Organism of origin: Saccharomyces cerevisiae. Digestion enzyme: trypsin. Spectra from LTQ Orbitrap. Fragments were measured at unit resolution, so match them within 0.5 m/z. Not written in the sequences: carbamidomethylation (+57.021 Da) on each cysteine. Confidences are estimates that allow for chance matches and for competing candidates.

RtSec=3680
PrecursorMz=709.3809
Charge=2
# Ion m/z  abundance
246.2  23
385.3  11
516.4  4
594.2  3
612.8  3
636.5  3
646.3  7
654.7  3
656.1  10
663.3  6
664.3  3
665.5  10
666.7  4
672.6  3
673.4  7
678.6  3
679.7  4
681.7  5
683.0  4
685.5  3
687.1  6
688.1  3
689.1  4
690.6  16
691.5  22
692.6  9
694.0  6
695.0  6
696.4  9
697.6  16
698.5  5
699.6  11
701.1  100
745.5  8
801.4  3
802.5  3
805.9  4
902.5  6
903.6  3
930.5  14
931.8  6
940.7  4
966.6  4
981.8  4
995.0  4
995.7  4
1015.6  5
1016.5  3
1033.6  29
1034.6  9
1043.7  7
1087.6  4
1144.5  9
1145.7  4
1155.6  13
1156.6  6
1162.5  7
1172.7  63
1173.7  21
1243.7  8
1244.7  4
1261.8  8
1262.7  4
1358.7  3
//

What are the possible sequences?
1. RVEGGFVGQIEAR | secure, 99%

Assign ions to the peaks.
246.2  y2 +AR
673.4  y6
1033.6  y10
1261.8  y12 +VE
385.3  b3 +RVE
646.3  b6 +GGF
745.5  b7 +V
802.5  b8 +G
930.5  b9 +Q
1043.7  b10 +I
1172.7  b11 +E
1155.6  b11-NH3
1034.6  y10 M+1
1156.6  b11-NH3 M+1
1173.7  b11 M+1
1262.7  y12 M+1